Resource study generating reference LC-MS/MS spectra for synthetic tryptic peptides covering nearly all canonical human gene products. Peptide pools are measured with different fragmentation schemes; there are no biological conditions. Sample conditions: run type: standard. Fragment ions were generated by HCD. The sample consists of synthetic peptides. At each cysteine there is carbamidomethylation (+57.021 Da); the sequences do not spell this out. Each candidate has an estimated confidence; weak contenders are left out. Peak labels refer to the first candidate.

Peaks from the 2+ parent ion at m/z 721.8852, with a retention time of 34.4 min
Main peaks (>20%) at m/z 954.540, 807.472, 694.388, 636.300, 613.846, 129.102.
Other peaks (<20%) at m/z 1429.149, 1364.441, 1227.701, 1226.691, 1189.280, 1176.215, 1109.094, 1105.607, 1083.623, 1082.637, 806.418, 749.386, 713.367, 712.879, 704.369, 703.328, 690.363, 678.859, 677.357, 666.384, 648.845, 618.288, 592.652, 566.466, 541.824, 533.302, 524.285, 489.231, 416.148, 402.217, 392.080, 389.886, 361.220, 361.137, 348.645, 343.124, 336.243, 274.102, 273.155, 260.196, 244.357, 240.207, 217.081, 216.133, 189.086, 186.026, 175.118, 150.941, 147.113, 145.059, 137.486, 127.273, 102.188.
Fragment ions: 145.059 is GS internal; 175.118 is y1; 189.086 is a2; 216.133 is SK internal; 217.081 is b2; 273.155 is GSK internal; 274.102 is b3; 343.124 is b4-H2O; 361.137 is b4; 361.220 is y3; 489.231 is b5; 524.285 is y4; 533.302 is y9-NH3 2+; 541.824 is y9 2+; 613.846 is y11 2+; 618.288 is b6-H2O; 636.300 is b6; 677.357 is y6-NH3; 694.388 is y6; 712.879 is parent-H2O 2+; 713.367 is parent-NH3 2+; 749.386 is b7; 807.472 is y7; 954.540 is y8; 1082.637 is y9; 1226.691 is y11; 1227.701 is y11 13C
Putative IDs:
1. SEGSKFIGIYSVR (confident)
Mods: none
Chemical formula: C65H103N17O20
Calculated mass: 1441.7565 Da
Intensity explained: 74%
Bond coverage: 9 of 12
Observed mass: 1441.756 Da
Residues the ladder does not order: S1-E2, G8-I9, S11-V12